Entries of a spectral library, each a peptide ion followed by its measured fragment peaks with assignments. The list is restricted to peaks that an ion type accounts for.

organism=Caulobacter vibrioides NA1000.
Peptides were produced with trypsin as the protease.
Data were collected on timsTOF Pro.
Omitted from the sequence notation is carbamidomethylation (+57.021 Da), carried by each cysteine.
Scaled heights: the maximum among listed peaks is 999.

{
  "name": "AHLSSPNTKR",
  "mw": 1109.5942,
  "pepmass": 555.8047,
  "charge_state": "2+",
  "peak_list": [[209.104, 37, "b2"], [322.187, 399, "b3"], [351.699, 53, "y6^2"], [409.219, 108, "b4"], [441.248, 28, "int PNTK"], [460.232, 37, "b9-17^2"], [478.241, 79, "b5-18"], [496.249, 19, "b5"], [511.283, 41, "y9-18^2"], [520.285, 266, "y9^2"], [546.799, 200, "precursor-18^2"], [547.292, 39, "precursor-17^2"], [598.328, 28, "y5-17"], [615.356, 356, "y5"], [684.383, 26, "y6-18"], [702.387, 131, "y6"], [789.419, 894, "y7"], [885.469, 27, "y8-17"], [902.504, 999, "y8"], [936.491, 16, "b9"], [1039.554, 22, "y9"]]
}
Chance of being right: 0.99